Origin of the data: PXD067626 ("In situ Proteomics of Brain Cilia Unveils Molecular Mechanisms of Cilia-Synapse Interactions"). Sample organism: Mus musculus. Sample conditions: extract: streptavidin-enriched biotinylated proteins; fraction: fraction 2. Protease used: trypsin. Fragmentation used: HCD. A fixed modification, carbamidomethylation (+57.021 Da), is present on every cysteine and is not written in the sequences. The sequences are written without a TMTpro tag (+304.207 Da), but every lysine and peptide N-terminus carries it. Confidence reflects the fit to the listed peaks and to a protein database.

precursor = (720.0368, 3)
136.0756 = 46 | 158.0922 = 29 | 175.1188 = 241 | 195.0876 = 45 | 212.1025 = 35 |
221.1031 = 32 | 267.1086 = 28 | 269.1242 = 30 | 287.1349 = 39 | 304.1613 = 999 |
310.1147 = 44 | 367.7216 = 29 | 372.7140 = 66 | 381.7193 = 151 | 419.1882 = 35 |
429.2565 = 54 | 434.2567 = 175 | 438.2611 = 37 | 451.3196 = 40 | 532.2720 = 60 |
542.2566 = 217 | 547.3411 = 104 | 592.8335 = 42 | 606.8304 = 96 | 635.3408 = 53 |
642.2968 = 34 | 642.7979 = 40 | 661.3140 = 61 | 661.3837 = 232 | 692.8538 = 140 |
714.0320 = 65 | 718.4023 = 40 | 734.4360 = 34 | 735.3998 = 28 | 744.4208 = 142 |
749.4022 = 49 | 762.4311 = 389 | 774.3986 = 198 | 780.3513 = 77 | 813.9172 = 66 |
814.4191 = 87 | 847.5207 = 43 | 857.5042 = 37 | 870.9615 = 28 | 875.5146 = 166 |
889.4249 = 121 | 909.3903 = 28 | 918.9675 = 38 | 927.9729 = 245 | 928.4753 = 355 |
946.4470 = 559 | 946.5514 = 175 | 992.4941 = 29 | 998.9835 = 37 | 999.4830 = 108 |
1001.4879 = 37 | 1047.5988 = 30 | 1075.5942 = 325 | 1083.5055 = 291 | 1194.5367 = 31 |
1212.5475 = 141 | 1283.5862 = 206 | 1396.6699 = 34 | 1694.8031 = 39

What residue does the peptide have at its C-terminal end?
Arginine, written R.

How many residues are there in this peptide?
Peptide length = 16 residues.

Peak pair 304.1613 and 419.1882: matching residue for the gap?
They sit 115.0269 apart, and that matches aspartate (D) (residue mass 115.0269).

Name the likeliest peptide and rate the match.
EINTLAEHGDLELDER 0.99

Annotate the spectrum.
158.0922: y1-NH3+
175.1188: y1+
195.0876: internal-HG
267.1086: internal-EH
287.1349: y2-NH3+
304.1613: y2+
310.1147: internal-HGD
419.1882: y3+
434.2567: b1+
532.2720: y4+
542.2566: y9++
547.3411: b2+
606.8304: b8++
635.3408: b9++
642.2968: y11++
642.7979: y11++ M+1
661.3140: y5+
661.3837: b3+
692.8538: b10++
714.0320: p-H2O+++
734.4360: a4+
744.4208: b4-H2O+
749.4022: b11++
762.4311: b4+
774.3986: y6+
813.9172: b12++
814.4191: b12++ M+1
847.5207: a5+
857.5042: b5-H2O+
875.5146: b5+
889.4249: y7+
918.9675: b14-H2O++
927.9729: b14++
928.4753: b14++ M+1
946.4470: y8+
946.5514: b6+
992.4941: b15++
1047.5988: a7+
1075.5942: b7+
1083.5055: y9+
1194.5367: y10-H2O+
1212.5475: y10+
1283.5862: y11+
1396.6699: y12+

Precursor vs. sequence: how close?
Calculation gives m/z 720.0364, hence an error of +0.5 ppm.

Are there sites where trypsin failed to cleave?
Zero.

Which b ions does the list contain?
b1, b2, b3, b4, b5, b6, b7, b8, b9, b10, b11, b12, b14 and b15.

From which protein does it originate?
Zinc finger ZZ-type and EF-hand domain-containing protein 1 (Zzef1, Q5SSH7), residues 2379 to 2394.